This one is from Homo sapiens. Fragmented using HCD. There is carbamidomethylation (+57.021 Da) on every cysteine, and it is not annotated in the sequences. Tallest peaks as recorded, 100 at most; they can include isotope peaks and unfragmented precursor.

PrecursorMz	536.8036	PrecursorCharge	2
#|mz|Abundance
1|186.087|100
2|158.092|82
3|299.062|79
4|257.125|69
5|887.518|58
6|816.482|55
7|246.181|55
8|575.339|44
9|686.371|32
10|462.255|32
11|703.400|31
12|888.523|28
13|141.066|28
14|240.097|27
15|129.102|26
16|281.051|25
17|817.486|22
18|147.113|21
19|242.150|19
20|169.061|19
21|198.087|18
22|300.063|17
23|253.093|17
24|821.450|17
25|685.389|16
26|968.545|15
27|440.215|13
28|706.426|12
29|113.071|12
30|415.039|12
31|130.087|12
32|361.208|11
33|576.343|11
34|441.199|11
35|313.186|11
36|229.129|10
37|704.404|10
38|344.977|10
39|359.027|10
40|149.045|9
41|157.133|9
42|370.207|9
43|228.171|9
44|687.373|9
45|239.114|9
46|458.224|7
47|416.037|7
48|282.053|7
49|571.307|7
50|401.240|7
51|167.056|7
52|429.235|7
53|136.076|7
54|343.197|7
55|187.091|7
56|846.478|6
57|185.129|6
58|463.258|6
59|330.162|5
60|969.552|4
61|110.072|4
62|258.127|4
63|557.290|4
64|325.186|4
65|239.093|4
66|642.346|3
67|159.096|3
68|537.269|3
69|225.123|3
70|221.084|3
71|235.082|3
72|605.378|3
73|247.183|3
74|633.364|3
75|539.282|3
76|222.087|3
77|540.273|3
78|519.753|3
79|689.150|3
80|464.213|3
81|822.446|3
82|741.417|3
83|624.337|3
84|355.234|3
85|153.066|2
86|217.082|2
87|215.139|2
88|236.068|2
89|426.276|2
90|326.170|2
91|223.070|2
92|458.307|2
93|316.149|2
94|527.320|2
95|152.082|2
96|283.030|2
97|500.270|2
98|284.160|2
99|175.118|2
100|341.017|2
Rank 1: NAALQITDVK [high]
PTMs: none; Molecular formula: C46H81N13O16; Monoisotopic mass: 1071.5924 Da; Precursor mass error: +0.2 ppm; Share of listed intensity explained: 67%; Cleavages seen: 8 of 9; Protein match: Programmed cell death 1 ligand 1 (CD274, Q9NZQ7); Residues: 96-105; Organism: Homo sapiens; Order taken from the database: N1-A2
Marked peaks: b(2) at 186.087, a(2) at 158.092, b(3) at 257.125, y(8) at 887.518, y(7) at 816.482, y(2) at 246.181, y(5) at 575.339, y(6)-NH3 at 686.371, y(4) at 462.255, y(6) at 703.400, y(8) iso1 at 888.523, b(3)-NH3 at 240.097, y(1)-H2O at 129.102, y(7) iso1 at 817.486, y(1) at 147.113, internal LQ at 242.150, b(2)-NH3 at 169.061, y(6)-H2O at 685.389, y(1)-NH3 at 130.087, y(3) at 361.208, y(5) iso1 at 576.343, internal ALQ at 313.186, a(3) at 229.129, y(6) iso1 at 704.404, internal AL-CO at 157.133, b(4) at 370.207, y(2)-H2O at 228.171, y(6)-NH3 iso1 at 687.373, b(3)-H2O at 239.114, internal QITD at 458.224, internal ITDV at 429.235, y(3)-H2O at 343.197, b(2) iso1 at 187.091, internal AL at 185.129, y(4) iso1 at 463.258, b(3) iso1 at 258.127, a(2) iso1 at 159.096, y(2) iso1 at 247.183, internal LQI at 355.234, internal TD at 217.082, internal IT at 215.139, internal TDV at 316.149